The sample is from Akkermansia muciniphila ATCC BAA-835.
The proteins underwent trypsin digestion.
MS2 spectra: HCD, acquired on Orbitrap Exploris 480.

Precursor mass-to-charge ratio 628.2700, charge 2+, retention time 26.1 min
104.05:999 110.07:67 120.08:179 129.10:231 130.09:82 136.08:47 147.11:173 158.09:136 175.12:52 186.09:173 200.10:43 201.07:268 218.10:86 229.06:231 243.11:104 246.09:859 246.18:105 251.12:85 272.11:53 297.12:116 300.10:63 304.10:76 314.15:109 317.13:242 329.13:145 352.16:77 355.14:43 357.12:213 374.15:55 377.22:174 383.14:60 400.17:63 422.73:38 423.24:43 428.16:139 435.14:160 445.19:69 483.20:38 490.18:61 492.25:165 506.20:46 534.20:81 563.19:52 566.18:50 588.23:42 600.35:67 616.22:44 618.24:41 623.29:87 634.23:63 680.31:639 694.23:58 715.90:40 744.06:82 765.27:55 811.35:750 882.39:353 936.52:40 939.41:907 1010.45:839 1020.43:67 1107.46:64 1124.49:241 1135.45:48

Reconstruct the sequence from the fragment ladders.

Neutral mass 1254.525 Da (precursor m/z 628.2700, 2+).

y ladder (C-terminus first), start = water + proton (19.018):
y1 147.11: +128.09 = K
y2 246.18: +99.07 = V
y3 377.22: +131.04 = M
y4 492.25: +115.03 = D
y5 623.29: +131.04 = M
y6 680.31: +57.02 = G
y7 811.35: +131.04 = M
y8 882.39: +71.04 = A
y9 939.41: +57.02 = G
y10 1010.45: +71.04 = A
y11 1124.49: +114.04 = N
Taking the last y ion from MH+ leaves 131.04 = M

b ions, from the N-terminus, starting at a proton (1.007):
b2 246.09: +245.08 = possibly M + N (order not shown)
b3 317.13: +71.04 = A
b4 374.15: +57.02 = G
b5 445.19: +71.04 = A

Assigned peptide MNAGAMGMDMVK, theoretical mass 1254.523 Da.

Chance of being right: 0.99
Assignments: 104.05: immonium M, 129.10: y1-H2O, 130.09: y1-NH3, 147.11: y1, 158.09: internal NA-CO, 186.09: internal NA, 200.10: internal AGA, 218.10: a2, 229.06: b2-NH3, 243.11: internal NAG, 246.09: b2, 246.18: y2, 300.10: b3-NH3, 304.10: internal GMD, 314.15: internal NAGA, 317.13: b3, 357.12: b4-NH3, 374.15: b4, 377.22: y3, 428.16: b5-NH3, 435.14: internal MGMD, 445.19: b5, 492.25: y4, 616.22: b7-NH3, 623.29: y5, 680.31: y6, 811.35: y7, 882.39: y8, 939.41: y9, 1010.45: y10, 1107.46: y11-NH3, 1124.49: y11